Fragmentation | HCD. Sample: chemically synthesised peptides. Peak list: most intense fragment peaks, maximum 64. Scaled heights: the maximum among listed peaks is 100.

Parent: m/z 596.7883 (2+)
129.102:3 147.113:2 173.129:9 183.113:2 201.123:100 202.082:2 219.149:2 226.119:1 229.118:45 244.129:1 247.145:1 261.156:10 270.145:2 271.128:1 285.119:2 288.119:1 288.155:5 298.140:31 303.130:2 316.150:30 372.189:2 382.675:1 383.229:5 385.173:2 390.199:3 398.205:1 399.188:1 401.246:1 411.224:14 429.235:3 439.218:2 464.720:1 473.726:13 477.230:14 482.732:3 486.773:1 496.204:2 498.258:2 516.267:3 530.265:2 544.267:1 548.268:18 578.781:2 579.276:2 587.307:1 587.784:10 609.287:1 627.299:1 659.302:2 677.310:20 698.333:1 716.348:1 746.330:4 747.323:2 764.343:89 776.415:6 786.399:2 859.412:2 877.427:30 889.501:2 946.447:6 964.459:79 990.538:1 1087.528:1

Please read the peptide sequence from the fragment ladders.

Given a precursor m/z of 596.7883 and a charge of 2+, the neutral mass equals 1191.562 Da.

y series, read from the C-terminus, starting from water plus a proton (19.018):
y1 147.113: +128.095 = K
y2 261.156: +114.043 = N
y3 390.199: +129.043 = E
y4 477.230: +87.031 = S
y5 548.268: +71.038 = A
y6 677.310: +129.042 = E
y7 764.343: +87.033 = S
y8 877.427: +113.084 = L/I
y9 964.459: +87.032 = S
Mass difference, last y ion to MH+: 228.11 = a gap, perhaps D + L/I, or E + V, or M + P

b-ion series, N-terminus onward, starting at 1.007 (a proton):
b2 229.118: +228.111 = a gap, perhaps D + L/I, or E + V, or M + P
b3 316.150: +87.032 = S
b4 429.235: +113.085 = L/I
b5 516.267: +87.032 = S
b7 716.348: +200.081 = a gap, perhaps A + E

What the steps support is <gap 228.111>SLSEASENK; they leave the rest open. Leu and Ile weigh the same, so both are written L.

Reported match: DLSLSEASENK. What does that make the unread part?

DL accounts for the 228.111 gap (calc. 228.111).
The peptide's calculated mass is 1191.562 Da.

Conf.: almost certain
Fragment annotation: 129.102 y1-H2O+, 147.113 y1+, 201.123 a2+, 229.118 b2+, 244.129 y2-NH3+, 261.156 y2+, 288.119 internal SEA, 288.155 a3+, 298.140 b3-H2O+, 316.150 b3+, 372.189 y3-H2O+, 382.675 y7++, 390.199 y3+, 411.224 b4-H2O+, 429.235 b4+, 439.218 y8++, 473.726 y9-H2O++, 477.230 y4+, 482.732 y9++, 498.258 b5-H2O+, 516.267 b5+, 548.268 y5+, 587.784 prec-H2O++, 627.299 b6-H2O+, 659.302 y6-H2O+, 677.310 y6+, 698.333 b7-H2O+, 716.348 b7+, 746.330 y7-H2O+, 747.323 y7-NH3+, 764.343 y7+, 859.412 y8-H2O+, 877.427 y8+, 946.447 y9-H2O+, 964.459 y9+